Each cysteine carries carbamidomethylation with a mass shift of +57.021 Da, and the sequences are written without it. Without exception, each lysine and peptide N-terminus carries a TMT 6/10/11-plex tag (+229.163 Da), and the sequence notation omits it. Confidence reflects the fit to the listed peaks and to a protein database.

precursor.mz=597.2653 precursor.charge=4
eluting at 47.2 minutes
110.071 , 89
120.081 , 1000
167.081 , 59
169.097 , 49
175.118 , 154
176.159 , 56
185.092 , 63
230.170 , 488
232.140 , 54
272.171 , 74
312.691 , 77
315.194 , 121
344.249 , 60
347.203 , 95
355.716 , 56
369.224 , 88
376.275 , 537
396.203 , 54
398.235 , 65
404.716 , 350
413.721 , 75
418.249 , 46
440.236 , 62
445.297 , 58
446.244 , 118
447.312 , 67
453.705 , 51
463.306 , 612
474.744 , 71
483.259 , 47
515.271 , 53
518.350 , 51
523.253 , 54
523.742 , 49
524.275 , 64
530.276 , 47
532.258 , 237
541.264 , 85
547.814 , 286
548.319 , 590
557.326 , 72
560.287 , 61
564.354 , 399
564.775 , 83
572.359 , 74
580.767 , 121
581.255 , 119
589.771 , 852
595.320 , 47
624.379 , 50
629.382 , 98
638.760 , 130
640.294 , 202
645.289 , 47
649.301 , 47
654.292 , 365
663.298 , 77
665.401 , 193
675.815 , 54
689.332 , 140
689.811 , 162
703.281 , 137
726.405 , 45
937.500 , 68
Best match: RTHS(+79.97)DAS(+79.97)DDEAFTTSK
Confidence: 0.98
Formula: C87[13C]8H152N24[15N]2O41P2; Explained intensity: 43%; Cleavages seen: 6 of 15; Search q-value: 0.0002; Protein: Rho GTPase-activating protein 5 (ARHGAP5, Q13017); Residues: 1170-1185; Protein's organism: Homo sapiens; Measured neutral mass: 2385.032 Da; Order not fixed by the main ion series: R1-H3, S4-D5, A6-F12
Marked peaks:
m/z 376.275: y1 +K
m/z 463.306: y2 +S
m/z 564.354: y3 +T
m/z 665.401: y4 +T
m/z 624.379: b3 +RTH
m/z 312.691: b3(2+)
m/z 453.705: b5(2+) +S(+79.97)D
m/z 445.297: y2-H2O
m/z 347.203: b4-H3PO4(2+)
m/z 404.716: b5-H3PO4(2+)
m/z 440.236: b6-H3PO4(2+)
m/z 638.760: b9-H3PO4(2+)
m/z 703.281: b10-H3PO4(2+)
m/z 110.071: imm(H)
m/z 120.081: imm(F)
m/z 230.170: tag ion

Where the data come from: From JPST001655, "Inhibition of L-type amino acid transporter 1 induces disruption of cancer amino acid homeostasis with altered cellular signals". The biological material was derived from Homo sapiens. Conditions of this sample: material: biliary tract cancer cells; strain: KKU-100; time: 30 min; extract: Fe(III)-IMAC phosphopeptide enrichment. The protein sample was treated with trypsin for digestion. Tandem mass spectra were obtained on Q Exactive.